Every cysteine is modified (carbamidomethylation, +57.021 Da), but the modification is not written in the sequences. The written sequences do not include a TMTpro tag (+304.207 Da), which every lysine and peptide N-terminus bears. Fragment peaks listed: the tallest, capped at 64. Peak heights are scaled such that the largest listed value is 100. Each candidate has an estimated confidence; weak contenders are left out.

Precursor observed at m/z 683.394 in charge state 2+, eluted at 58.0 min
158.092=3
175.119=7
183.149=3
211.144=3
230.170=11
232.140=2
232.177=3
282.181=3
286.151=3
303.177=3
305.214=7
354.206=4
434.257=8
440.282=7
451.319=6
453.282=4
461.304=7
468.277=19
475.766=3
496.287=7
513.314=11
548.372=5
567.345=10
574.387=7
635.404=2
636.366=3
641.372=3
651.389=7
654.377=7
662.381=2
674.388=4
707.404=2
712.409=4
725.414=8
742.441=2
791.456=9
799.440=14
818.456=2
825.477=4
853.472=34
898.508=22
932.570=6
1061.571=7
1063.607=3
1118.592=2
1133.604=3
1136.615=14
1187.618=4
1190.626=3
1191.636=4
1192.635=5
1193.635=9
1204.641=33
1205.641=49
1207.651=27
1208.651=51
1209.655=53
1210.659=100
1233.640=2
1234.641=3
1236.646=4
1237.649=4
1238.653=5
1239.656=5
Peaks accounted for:
| m/z | ion |
|---|---|
| 853.472 | b5 |
| 898.508 | y9 |
| 468.277 | b1 |
| 799.440 | y8 |
| 513.314 | y5 |
| 567.345 | b2 |
| 725.414 | b4 |
| 654.377 | b3 |
| 305.214 | intact tag |
| 175.119 | y1 |
| 496.287 | y5-NH3 |
| 440.282 | a1 |
| 674.388 | prec-H2O²⁺ |
| 712.409 | y7 |
| 825.477 | a5 |
| 282.181 | int(PLA) |
| 1063.607 | b7 |
| 641.372 | y6 |
| 286.151 | y3-NH3 |
| 636.366 | b3-H2O |
| 158.092 | y1-NH3 |
| 303.177 | y3 |
| 707.404 | b4-H2O |
| 232.140 | y2 |
Candidates:
  YVSAQPLAGR, probability 0.99
Modifications: only the fixed ones
Molecular formula: C55[13C]7H101N15[15N]2O17
From protein: Gamma-tubulin complex component 2 (TUBGCP2, Q9BSJ2)
Location: 232-241
Taxon: Homo sapiens
Order not fixed by the main ion series: P6-L7

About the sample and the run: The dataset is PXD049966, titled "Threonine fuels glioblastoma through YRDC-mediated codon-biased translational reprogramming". The specimen is from Homo sapiens. The study asks how threonine and the tRNA t6A-modifying enzyme YRDC support elevated translation in glioblastoma stem cells. Proteomes of patient-derived glioblastoma stem cells grown in control or threonine-altered medium were compared using multiplexed TMTpro labelling. The sample: strain: GSC456; material: glioblastoma stem cells; health: glioblastoma; fraction: 04. Proteolytic enzyme: trypsin. How were the spectra acquired? On Orbitrap Fusion Lumos, using HCD.